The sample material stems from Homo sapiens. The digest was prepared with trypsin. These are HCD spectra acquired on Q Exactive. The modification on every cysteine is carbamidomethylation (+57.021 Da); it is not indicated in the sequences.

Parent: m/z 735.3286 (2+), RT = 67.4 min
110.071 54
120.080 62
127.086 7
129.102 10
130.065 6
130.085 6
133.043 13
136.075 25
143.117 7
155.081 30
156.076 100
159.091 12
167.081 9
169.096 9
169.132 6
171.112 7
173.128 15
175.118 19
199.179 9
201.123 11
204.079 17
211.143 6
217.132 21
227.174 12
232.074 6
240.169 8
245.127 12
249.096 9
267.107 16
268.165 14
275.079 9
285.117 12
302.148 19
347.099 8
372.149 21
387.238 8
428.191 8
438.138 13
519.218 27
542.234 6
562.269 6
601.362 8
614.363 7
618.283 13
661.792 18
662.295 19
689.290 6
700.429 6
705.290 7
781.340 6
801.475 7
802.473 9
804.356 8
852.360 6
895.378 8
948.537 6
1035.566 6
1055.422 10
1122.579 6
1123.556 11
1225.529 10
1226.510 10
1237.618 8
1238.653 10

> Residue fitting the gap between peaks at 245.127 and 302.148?
That is a gap of 57.021, so it matches glycine (G) (residue mass 57.021).

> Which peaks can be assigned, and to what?
H immonium (110.07), F immonium (120.08), internal PG-CO (127.09), C(cam) immonium (133.04), Y immonium (136.08), internal GL-CO (143.12), internal PG (155.08), y1 (156.08), internal GL (171.11), a2 (217.13), b2 (245.13), y2-H2O (267.11), internal PGL (268.17), internal CN (275.08), y2 (285.12), b3 (302.15), y3 (372.15), internal PGLC (428.19), internal CNY (438.14), y4 (519.22), internal PGLCN (542.23), y5 (618.28), y11(2+) (661.79), y11(2+) isotope (662.30), y6 (781.34), b7 (852.36), y7 (895.38), y8 (1055.42), y10 (1225.53)

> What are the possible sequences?
FPGLCNYVFSEH
Assignment confidence: high, 99%

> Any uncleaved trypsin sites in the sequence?
Count: 0.

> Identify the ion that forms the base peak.
The ion at m/z 156.076 is y1, corresponding to the last residue (H), charge 1+.

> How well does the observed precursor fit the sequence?
The calculated m/z is 735.3295, so the error is -1.3 ppm.

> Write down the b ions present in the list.
b2, b3 and b7.